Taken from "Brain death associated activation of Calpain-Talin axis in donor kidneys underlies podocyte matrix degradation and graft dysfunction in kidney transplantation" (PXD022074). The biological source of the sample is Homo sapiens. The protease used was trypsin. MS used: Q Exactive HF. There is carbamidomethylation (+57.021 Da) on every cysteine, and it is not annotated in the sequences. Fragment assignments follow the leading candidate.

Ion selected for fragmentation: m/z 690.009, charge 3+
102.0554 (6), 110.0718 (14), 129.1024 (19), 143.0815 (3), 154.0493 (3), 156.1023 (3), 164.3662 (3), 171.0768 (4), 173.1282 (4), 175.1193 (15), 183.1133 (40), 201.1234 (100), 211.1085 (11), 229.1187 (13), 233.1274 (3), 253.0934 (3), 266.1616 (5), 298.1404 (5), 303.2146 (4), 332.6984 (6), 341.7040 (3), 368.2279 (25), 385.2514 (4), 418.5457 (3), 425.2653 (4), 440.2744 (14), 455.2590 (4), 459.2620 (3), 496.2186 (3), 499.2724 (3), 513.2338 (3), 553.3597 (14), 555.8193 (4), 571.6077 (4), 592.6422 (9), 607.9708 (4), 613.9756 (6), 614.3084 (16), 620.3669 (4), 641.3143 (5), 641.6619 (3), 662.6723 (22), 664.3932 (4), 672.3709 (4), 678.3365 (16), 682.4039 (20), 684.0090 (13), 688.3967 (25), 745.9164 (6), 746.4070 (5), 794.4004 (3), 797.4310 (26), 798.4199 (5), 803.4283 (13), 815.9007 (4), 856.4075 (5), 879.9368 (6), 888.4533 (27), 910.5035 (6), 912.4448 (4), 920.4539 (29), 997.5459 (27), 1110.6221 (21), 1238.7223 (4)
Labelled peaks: y2 303.2146, y3 440.2744, y4 553.3597, y5 682.4039, y5++ 341.7040, y6 797.4310, y7 910.5035, y8 997.5459, y8++ 499.2724, y9 1110.6221, y9++ 555.8193, y10 1238.7223, y11++ 688.3967, y12++ 745.9164, y13++ 803.4283, y15++ 920.4539, y15+++ 613.9756, b2 229.1187, y1-H2O 129.1024, y5-H2O 664.3932, y5-H2O++ 332.6984, y15-CH4SO++ 888.4533, b2-H2O 211.1085, b3-H2O 298.1404, a1 102.0554, a2 201.1234, prec-H2O+++ 684.0090, internal-DH 253.0934, internal-HK 266.1616, internal-DDHK 496.2186, Imm-H 110.0718
Peptide candidates:
1) EVSM[Oxidation]DDHKLSLDELHRK 0.99
Mods: oxidation on M4 | Chemical formula: C86H142N26O31S | Share of listed intensity explained: 65% | Bonds covered: 13 of 16 | Protein match: Sodium/potassium-transporting ATPase subunit alpha-1 (ATP1A1, P05023) | Location: 38-54 | Protein's organism: Homo sapiens